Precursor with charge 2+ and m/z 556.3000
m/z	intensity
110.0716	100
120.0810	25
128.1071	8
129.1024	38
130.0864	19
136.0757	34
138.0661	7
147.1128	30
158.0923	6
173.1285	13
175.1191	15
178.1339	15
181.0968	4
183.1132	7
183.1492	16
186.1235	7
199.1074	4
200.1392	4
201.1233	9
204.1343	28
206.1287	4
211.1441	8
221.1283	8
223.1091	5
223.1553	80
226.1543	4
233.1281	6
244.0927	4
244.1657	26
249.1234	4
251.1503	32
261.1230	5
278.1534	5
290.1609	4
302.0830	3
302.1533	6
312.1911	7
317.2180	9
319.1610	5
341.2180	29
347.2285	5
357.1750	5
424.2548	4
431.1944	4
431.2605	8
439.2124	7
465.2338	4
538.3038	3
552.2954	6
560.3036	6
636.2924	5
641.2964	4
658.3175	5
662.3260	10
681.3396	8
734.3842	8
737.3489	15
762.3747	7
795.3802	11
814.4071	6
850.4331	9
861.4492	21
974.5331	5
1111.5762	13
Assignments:
- 147.1128: y1
- 204.1343: y2
- 317.2180: y3
- 431.2605: y4
- 560.3036: y5
- 861.4492: y8
- 974.5331: y9
- 251.1503: b2
- 439.2124: b4
- 552.2954: b5
- 681.3396: b6
- 795.3802: b7
- 129.1024: y1-H2O
- 130.0864: y1-NH3
- 186.1235: y2-H2O
- 290.1609: b3-H2O
- 223.1553: a2
- 244.0927: internal EN
- 302.1533: internal IGM
- 357.1750: internal IEN
- 431.1944: internal GMIE
- 110.0716: imm(H)
Candidate peptides:
1) HIGMIENLGK (confidence 0.99)
Molecular formula: C48H82N14O14S
Precursor mass error: -0.1 ppm
Share of listed intensity explained: 53%
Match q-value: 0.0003

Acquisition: Species listed for the study: Spodoptera frugiperda and Trichoplusia ni. The sample: strain: Sf21; material: cells; extract: tryptic peptides, high pH reversed-phase prefractionated; method: MaxQuant Andromeda peak list, HCD FTMS. Protein cleavage by trypsin. Charge deconvolution was applied to those fragments whose charge was readable.